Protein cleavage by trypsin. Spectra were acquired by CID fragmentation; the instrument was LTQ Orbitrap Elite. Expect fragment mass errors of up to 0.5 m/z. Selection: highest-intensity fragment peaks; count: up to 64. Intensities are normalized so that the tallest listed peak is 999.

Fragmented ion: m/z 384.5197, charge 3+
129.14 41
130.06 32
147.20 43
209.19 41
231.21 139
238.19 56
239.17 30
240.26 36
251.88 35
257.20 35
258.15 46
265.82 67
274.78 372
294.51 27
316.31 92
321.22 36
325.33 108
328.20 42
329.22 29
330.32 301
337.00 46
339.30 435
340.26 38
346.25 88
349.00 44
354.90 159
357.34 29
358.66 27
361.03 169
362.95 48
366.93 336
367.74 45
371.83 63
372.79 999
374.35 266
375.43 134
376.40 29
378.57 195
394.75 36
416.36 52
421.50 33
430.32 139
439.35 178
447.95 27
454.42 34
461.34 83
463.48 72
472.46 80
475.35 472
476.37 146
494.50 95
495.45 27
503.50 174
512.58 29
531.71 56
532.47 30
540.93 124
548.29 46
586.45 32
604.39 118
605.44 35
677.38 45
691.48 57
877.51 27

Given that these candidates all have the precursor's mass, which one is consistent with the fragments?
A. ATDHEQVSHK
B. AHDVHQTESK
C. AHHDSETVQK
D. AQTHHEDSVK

C fits best. Count the b and y ions that match: 3 for A, 7 for B, 19 for C and 6 for D.

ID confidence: 99%
Fragment assignments: 147.20 y1, 374.35 y3, 475.35 y4, 604.39 y5, 691.48 y6, 472.46 y8^2, 540.93 y9^2, 361.03 y9^3, 209.19 b2, 461.34 b4, 231.21 b4^2, 548.29 b5, 274.78 b5^2, 677.38 b6, 339.30 b6^2, 877.51 b8, 439.35 b8^2, 503.50 b9^2, 257.20 y2-18, 328.20 b3-18, 330.32 b6-18^2, 430.32 b8-18^2, 494.50 b9-18^2, 346.25 b3 or y6^2, 378.57 prec-18^3, 476.37 y4 isotope, 605.44 y5 isotope